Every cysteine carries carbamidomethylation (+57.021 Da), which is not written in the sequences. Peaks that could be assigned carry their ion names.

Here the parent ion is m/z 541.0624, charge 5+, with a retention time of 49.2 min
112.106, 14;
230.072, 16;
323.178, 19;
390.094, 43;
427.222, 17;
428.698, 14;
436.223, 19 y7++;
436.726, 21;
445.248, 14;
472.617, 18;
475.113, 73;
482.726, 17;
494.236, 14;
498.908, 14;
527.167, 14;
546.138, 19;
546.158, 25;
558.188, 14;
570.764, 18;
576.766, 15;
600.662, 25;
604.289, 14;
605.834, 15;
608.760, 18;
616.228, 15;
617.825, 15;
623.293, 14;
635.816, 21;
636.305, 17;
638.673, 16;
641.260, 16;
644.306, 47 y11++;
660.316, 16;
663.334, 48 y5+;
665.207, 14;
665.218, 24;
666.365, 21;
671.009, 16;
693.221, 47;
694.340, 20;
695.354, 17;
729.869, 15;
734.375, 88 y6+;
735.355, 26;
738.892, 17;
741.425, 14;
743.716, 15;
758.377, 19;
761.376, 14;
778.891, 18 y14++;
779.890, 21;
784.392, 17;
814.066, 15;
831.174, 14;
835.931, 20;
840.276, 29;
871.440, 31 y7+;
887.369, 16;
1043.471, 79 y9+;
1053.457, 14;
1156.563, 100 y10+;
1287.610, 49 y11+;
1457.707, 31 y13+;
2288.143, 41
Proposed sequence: MIDGGEADDKIVAVMIGDHAFGHFR (confidence 90%)
Chemical formula: C118H181N33O36S2
Theoretical neutral mass: 2700.2788 Da
Bonds covered: 8 of 24
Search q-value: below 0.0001
Residues the ladder does not order: M1-I11, A13-V14, G17-D18, F21-R25

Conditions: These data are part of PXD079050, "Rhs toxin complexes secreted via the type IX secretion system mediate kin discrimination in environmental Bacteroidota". The sample was prepared from Chryseobacterium nematophagum. The sample: material: culture supernatant (secreted proteins); genotype: wild type; time: overnight culture; extract: TCA precipitation. Enzyme: trypsin. Instrument for these spectra: timsTOF HT.